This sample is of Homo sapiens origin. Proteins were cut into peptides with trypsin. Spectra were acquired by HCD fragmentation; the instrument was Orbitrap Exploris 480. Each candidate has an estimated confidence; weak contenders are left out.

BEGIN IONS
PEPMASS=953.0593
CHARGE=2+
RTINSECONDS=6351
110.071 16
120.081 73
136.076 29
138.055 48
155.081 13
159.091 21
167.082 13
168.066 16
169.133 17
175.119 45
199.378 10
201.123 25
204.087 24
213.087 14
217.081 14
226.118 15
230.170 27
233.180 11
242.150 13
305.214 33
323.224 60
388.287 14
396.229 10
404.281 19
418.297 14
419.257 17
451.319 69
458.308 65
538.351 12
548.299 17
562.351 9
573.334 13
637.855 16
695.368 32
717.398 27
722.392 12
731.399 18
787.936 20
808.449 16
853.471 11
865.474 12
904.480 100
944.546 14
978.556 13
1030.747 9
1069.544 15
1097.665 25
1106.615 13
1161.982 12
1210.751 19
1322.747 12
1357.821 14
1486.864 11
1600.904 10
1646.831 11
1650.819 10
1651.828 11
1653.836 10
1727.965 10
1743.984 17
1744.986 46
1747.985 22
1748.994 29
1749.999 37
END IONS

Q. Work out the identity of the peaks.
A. {"F immonium": 120.081, "y4": 458.308, "y1": 175.119, "tag ion": 305.214, "b3": 695.368, "y10": 1097.665, "y11": 1210.751, "b2": 548.299, "b1": 419.257, "b4": 808.449, "parent-NH3^2": 944.546, "y12": 1357.821, "b6": 978.556, "b7": 1106.615, "y5": 573.334, "b5": 865.474, "y13": 1486.864}

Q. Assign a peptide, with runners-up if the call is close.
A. (tmtpro)-NEFIGLQLLDVLAR - near certain

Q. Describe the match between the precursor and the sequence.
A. Using the theoretical m/z of 953.0601, one obtains an error of -0.8 ppm.

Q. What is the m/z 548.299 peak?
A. The annotation at m/z 548.299 is b2, which stands for the first 2 residues (NE), charge 1+.

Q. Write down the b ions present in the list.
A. b1, b2, b3, b4, b5, b6 and b7.

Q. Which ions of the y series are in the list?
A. y1, y4, y5, y10, y11, y12 and y13.